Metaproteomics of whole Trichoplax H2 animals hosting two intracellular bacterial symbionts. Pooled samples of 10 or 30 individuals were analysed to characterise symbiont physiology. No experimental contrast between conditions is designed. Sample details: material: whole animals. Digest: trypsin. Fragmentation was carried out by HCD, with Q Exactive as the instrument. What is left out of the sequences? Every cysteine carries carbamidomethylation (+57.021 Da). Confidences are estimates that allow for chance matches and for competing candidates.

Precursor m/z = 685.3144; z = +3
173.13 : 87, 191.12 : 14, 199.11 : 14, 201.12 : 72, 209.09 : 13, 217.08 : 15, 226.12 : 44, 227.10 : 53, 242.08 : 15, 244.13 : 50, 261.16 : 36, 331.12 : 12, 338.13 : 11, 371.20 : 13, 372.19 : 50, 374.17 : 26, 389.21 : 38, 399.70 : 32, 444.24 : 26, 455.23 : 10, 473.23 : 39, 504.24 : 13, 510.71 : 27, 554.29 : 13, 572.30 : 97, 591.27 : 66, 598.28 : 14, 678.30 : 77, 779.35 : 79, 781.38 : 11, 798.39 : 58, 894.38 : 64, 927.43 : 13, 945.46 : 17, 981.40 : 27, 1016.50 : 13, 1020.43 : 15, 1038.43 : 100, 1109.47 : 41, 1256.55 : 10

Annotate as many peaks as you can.
173.13 (a2), 199.11 (int PE-28), 201.12 (b2), 209.09 (int PE-18), 217.08 (int TD), 226.12 (int QP), 227.10 (int PE), 244.13 (y2-17), 261.16 (y2), 331.12 (int SDQ), 371.20 (y3-18), 372.19 (y3-17), 374.17 (int PEF), 389.21 (y3), 399.70 (b7^2), 444.24 (b4), 473.23 (b8^2), 504.24 (y4), 510.71 (y10-18^2), 554.29 (b5-18), 572.30 (b5), 591.27 (y5), 678.30 (y6), 779.35 (y7), 798.39 (b7), 894.38 (y8), 945.46 (b8), 981.40 (y9), 1016.50 (b9), 1020.43 (y10-18), 1038.43 (y10), 1109.47 (y11)

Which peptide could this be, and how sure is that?
VTDKQPEFAGSDTSSDQNK
Probability: 99%
Runners-up: none in contention

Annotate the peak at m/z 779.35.
Peak m/z 779.35 -> y7: the last 7 residues (TSSDQNK), charge 1+.

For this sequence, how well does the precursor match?
Against the calculated m/z of 685.3151, the error is -1.1 ppm.

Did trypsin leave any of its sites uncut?
n = 1; after K4.

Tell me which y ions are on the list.
y2, y3, y4, y5, y6, y7, y8, y9, y10 and y11.